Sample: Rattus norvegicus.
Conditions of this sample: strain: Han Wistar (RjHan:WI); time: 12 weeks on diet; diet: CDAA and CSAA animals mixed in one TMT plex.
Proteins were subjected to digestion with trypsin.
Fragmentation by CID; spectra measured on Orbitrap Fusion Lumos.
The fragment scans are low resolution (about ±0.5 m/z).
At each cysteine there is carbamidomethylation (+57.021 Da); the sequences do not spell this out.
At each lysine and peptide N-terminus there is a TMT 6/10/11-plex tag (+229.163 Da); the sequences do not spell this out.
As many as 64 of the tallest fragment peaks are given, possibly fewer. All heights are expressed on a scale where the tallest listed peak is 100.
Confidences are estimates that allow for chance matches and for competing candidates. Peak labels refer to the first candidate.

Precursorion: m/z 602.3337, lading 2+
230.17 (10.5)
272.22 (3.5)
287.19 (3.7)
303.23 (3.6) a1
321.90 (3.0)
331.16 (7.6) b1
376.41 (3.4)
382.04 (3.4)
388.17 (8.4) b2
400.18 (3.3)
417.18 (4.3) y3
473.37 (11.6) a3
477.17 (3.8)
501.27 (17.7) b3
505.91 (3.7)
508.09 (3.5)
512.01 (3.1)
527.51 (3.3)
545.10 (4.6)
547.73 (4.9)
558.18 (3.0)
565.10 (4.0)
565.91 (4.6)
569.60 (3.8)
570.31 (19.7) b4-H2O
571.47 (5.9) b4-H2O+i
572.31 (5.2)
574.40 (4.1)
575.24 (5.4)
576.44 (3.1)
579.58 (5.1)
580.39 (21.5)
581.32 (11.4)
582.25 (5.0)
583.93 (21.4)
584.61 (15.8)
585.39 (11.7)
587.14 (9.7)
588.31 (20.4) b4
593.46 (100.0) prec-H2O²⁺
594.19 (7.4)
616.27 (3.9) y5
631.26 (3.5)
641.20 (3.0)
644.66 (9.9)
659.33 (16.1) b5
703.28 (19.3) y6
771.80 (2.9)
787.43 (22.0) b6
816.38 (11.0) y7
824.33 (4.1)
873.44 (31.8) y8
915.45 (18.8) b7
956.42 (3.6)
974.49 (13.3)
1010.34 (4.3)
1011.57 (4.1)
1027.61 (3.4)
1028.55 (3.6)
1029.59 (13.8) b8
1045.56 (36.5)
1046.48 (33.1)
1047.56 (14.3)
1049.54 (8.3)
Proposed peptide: TGISAQQNR
Reliability: confident, 99%
Chemical formula: C46[13C]4H87N16[15N]O17
Calculated monoisotopic mass: 1202.6570 Da
Precursor error: -3.5 ppm
Explained intensity: 49%
Bonds covered: 8 of 8
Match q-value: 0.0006
Protein: Clathrin heavy chain 1 (Cltc, P11442)
Position in protein: 168-176
Organism: Rattus norvegicus
Order taken from the database: none